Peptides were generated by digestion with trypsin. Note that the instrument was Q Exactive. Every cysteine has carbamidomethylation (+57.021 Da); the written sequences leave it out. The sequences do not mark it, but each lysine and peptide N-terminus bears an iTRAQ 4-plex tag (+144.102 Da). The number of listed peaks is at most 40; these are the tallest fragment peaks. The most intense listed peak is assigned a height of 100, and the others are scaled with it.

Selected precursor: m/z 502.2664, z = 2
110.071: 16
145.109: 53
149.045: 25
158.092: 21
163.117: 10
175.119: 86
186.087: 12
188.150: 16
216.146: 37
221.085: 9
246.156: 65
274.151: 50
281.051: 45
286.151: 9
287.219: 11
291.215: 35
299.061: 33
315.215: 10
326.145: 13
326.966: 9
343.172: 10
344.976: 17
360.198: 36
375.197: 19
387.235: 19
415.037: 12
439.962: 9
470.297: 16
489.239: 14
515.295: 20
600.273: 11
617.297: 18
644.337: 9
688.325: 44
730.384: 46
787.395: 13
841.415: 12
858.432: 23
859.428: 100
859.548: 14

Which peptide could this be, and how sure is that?
* ELQEGQR 0.99

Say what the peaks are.
175.119 → y1
246.156 → a1
145.109 → whole tag
274.151 → b1
730.384 → y6
360.198 → y3
158.092 → y1-NH3
515.295 → b3
387.235 → b2
617.297 → y5
489.239 → y4
186.087 → internal GQ
600.273 → y5-NH3
343.172 → y3-NH3
286.151 → y2-NH3
644.337 → b4

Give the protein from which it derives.
Cystathionine beta-synthase (Cbs, Q91WT9), residues 360 to 366.